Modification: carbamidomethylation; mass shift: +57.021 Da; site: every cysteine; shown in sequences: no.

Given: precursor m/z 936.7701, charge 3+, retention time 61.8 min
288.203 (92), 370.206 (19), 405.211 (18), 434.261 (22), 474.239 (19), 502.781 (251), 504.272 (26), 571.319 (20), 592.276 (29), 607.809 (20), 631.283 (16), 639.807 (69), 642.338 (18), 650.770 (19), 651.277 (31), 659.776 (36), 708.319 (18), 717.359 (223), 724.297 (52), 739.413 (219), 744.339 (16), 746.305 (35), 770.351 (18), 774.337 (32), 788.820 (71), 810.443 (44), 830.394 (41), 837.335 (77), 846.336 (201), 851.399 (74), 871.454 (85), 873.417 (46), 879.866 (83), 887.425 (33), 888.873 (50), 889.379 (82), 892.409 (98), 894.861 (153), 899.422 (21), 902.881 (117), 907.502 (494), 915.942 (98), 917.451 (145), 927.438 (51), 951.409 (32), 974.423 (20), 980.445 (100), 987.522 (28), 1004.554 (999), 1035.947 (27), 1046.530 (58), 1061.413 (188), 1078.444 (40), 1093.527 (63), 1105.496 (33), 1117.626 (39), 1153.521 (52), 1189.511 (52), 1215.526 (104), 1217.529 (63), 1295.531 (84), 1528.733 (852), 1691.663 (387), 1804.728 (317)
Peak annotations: {"y10+": 1004.554, "y9+": 907.502, "b15+": 1691.663, "b16+": 1804.728, "y10++": 502.781, "y7+": 739.413, "b15++": 846.336, "b10+": 1061.413, "b16++": 902.881, "y2+": 288.203, "b15-H2O++": 837.335, "b14++": 788.820, "b13++": 724.297, "b11+": 1189.511, "y8+": 810.443, "y11+": 1117.626, "b12++": 659.776, "b7+": 746.305, "b17++": 951.409, "b12-NH3++": 651.277, "y10-NH3+": 987.522, "y5+": 571.319, "y7++": 370.206, "b12-H2O++": 650.770, "b6+": 631.283}
Top hit: SQSGDRDGEEKEEEDLPPAPAPADIR (prob. 99%)
Formula: C115H182N34O48; Calculated mass: 2807.2846 Da; Matched intensity: 55%; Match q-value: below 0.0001; Protein match: RNA recognition motif-containing protein (BN1205_046590, B9PUI6); Protein's organism: Toxoplasma gondii; Stretches of unproven order: S1-R6, G8-E10, P20-A21, P22-D24, I25-R26

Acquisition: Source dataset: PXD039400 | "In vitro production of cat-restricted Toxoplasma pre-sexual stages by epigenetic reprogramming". The study's record names Homo sapiens and Toxoplasma gondii RH. Recorded for this sample: strain: RH AP2XII-1 mAID / AP2XI-2 mAID; material: infected human foreskin fibroblast cells; genotype: AP2XII-1 and AP2XI-2 conditional double knockdown (auxin-inducible degron); treatment: indole-3-acetic acid (AP2 depletion); time: 48 h; medium: DMEM with 10% fetal bovine serum. Proteolysis was carried out with trypsin. Instrument of acquisition: Q Exactive HF.